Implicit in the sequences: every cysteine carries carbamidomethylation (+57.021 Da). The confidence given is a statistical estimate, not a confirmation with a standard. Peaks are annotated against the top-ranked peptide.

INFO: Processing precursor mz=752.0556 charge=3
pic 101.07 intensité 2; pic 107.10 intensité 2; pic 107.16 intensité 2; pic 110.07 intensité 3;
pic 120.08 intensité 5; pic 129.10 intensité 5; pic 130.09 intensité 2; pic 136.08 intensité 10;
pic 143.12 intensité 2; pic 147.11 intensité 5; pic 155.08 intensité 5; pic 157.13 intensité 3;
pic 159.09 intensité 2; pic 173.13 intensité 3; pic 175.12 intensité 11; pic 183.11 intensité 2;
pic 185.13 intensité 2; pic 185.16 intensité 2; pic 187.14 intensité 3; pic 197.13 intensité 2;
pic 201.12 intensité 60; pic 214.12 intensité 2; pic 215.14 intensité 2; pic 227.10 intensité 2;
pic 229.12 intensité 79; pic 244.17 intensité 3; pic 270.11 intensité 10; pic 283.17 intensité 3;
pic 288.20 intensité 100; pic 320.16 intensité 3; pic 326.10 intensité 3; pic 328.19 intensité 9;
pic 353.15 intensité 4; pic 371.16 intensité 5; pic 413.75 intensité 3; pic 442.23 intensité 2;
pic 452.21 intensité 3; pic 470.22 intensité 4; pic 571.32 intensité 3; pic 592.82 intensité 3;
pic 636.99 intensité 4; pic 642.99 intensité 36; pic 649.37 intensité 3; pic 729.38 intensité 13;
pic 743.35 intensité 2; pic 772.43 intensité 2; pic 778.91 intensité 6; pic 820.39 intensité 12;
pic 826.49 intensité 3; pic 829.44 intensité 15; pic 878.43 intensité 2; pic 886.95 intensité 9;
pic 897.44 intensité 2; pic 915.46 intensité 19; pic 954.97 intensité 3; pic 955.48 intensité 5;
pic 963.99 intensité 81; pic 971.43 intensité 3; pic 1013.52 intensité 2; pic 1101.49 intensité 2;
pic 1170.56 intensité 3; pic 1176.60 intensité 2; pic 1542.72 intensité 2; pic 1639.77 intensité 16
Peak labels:
155.08,internal PG
175.12,y1+
197.13,internal VP
201.12,a2+
229.12,b2+
270.11,internal PGD
288.20,y2+
328.19,b3+
371.16,internal PGDT
413.75,y7++
470.22,internal PGDTV
571.32,y5+
592.82,y11++
642.99,y18+++
649.37,y12++
729.38,y13++
778.91,y14++
826.49,y7+
829.44,y15++
886.95,y16++
915.46,y17++
955.48,y18-NH3++
963.99,y18++
1013.52,y19++
Likeliest peptide: DLVPGDTVCLSVGDRVPADLR 99%
Modified residues: only the fixed ones
Chemical formula: C95H160N28O33S
Theoretical neutral mass: 2253.1423 Da
Precursor mass error: +1.2 ppm
Observed mass: 2253.145 Da

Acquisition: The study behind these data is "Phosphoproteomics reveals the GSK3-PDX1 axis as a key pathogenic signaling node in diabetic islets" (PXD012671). The study covers Homo sapiens and Mus musculus. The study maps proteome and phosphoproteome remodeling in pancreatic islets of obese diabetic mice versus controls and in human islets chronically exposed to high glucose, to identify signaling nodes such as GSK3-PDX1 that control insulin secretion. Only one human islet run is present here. Sample conditions: material: pancreatic islets. Digestion was done with trypsin. MS2 spectra: HCD, acquired on Q Exactive.